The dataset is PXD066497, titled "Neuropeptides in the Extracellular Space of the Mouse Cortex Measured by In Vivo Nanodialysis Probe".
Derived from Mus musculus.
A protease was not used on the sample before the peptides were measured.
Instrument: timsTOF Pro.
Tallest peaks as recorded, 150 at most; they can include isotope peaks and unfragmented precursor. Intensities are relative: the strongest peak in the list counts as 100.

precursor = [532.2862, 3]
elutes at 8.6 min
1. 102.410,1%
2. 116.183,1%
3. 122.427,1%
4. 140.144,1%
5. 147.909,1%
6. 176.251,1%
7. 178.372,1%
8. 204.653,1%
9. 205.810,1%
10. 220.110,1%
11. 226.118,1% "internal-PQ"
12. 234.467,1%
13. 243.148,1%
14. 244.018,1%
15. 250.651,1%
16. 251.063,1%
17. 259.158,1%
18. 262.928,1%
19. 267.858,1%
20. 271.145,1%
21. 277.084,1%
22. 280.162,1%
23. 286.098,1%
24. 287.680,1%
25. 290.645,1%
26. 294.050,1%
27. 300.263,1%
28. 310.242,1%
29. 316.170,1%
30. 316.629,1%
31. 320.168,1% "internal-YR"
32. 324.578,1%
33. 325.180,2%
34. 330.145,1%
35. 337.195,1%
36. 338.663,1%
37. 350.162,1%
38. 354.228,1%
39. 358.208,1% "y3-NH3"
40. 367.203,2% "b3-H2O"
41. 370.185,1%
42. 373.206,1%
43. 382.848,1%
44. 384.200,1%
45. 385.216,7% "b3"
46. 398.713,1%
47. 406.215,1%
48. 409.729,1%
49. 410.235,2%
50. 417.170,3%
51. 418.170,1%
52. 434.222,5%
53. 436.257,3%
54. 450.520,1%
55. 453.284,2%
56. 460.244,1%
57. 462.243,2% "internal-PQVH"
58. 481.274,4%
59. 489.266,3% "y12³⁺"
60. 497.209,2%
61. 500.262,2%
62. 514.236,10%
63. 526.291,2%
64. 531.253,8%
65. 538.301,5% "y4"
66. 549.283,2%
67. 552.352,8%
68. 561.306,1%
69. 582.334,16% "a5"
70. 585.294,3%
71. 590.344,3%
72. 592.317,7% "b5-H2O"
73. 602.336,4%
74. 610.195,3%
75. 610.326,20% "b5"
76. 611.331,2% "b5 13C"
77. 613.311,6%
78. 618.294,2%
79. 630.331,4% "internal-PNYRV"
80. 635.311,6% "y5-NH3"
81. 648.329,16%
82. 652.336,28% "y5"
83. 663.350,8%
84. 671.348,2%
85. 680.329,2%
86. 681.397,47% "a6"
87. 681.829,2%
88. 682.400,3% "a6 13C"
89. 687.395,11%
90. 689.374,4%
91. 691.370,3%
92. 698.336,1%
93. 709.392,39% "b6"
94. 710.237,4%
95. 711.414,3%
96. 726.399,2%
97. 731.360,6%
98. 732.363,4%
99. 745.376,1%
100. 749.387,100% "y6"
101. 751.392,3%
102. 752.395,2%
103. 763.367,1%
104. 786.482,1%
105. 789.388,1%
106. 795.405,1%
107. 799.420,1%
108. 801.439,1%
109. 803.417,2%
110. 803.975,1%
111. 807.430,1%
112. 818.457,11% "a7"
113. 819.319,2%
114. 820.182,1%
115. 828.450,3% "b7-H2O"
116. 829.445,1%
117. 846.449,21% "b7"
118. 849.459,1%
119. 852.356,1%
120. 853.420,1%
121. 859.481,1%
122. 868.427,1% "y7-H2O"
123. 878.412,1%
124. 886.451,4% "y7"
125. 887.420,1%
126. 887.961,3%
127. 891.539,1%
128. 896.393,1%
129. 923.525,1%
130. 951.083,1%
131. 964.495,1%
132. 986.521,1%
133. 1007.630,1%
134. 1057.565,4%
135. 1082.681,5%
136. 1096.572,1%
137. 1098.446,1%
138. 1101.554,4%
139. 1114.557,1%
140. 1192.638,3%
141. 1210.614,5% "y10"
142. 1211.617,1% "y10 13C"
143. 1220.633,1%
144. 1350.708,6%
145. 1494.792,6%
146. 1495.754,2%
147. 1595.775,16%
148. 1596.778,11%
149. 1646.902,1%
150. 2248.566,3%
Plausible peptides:
1) EVRPQVHPNYRVT	very strong, 99%
Mods: none; Calculated mass: 1593.8376 Da; Precursor error: -0.5 ppm; Organism: Mus musculus; Measured neutral mass: 1593.837 Da; Stretches of unproven order: V2-R3, P4-Q5, Y10-T13